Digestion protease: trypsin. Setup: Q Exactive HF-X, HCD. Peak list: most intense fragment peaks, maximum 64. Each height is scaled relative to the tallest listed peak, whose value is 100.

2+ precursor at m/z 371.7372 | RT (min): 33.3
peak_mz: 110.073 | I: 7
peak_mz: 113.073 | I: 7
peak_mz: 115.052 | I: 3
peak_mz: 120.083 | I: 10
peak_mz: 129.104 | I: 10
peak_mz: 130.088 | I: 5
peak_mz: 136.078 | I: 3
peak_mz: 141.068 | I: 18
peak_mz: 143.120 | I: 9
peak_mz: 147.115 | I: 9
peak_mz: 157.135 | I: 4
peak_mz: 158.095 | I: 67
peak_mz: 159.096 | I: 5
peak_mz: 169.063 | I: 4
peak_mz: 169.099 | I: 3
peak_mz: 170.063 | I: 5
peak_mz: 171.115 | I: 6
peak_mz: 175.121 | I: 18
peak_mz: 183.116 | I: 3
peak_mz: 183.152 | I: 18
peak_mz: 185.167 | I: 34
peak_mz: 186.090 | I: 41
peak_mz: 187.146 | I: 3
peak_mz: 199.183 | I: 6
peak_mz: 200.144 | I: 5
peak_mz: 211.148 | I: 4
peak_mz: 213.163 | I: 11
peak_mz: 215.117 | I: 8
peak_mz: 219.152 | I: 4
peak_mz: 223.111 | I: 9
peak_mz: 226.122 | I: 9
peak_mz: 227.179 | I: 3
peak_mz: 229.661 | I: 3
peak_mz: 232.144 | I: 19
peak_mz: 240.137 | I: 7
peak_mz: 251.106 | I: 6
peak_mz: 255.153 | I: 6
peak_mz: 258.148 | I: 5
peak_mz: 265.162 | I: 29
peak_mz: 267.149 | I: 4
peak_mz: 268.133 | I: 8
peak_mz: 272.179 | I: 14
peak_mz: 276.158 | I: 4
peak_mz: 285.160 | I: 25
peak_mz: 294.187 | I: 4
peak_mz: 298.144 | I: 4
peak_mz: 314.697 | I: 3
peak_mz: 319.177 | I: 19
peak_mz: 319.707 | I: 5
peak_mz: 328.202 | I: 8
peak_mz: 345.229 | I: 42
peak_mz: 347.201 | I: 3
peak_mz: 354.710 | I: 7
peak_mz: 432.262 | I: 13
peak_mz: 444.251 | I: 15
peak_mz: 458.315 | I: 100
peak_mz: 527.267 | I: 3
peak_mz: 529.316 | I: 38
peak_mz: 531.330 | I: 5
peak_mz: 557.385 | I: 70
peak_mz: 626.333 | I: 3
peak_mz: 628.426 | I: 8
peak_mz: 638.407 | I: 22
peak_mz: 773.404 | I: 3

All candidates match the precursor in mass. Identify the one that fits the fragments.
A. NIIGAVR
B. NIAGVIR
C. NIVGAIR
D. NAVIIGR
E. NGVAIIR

NAVIIGR, labeled D.

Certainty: confident, 99%
Annotation:
- y(1), 175.121
- y(2), 232.144
- y(3), 345.229
- y(4), 458.315
- y(4)^2+, 229.661
- y(5), 557.385
- y(6), 628.426
- b(2), 186.090
- b(3), 285.160
- y(2)-17, 215.117
- y(3)-17, 328.202
- b(2)-17, 169.063
- b(3)-18, 267.149
- b(3)-17, 268.133
- a(2), 158.095
- internal AV-28, 143.120
- internal AV, 171.115
- internal VI-28, 185.167
- internal II-28, 199.183
- internal VI, 213.163
- internal II, 227.179